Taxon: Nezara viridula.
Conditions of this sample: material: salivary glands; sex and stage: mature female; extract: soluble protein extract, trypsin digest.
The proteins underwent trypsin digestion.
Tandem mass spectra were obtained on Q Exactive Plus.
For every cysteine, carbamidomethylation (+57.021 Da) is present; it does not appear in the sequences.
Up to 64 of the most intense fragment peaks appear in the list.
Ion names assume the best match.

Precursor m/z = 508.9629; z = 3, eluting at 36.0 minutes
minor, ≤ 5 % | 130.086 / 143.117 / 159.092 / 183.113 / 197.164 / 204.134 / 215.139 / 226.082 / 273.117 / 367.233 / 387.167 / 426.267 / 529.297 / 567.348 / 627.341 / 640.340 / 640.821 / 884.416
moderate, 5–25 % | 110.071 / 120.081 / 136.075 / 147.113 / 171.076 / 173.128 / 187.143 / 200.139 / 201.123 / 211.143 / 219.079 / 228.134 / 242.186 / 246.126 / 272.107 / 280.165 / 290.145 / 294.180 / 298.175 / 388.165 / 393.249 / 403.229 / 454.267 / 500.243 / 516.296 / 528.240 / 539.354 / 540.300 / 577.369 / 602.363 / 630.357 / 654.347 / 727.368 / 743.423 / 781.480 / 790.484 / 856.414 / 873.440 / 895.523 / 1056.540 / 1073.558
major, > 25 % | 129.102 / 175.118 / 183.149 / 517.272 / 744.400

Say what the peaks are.
175.118 y1 +R, 290.145 y2 +D, 403.229 y3 +I, 517.272 y4 +N, 630.357 y5 +L, 744.400 y6 +N, 873.440 y7 +E, 1073.558 y9 +SI, 242.186 b2 +IK, 539.354 b5 +PLS, 781.480 b7 +IE, 895.523 b8 +N, 273.117 y2-NH3, 500.243 y4-NH3, 727.368 y6-NH3, 856.414 y7-NH3, 280.165 int. PLS-H2O, 298.175 int. PLS, 426.267 int. KPLS, 540.300 int. PLSIE, 654.347 int. PLSIEN

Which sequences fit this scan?
  IKPLSIENLNIDR	98%

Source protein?
Troponin T (NEZAVI_LOCUS3677, A0A9P0H0J7), residues 183 to 195.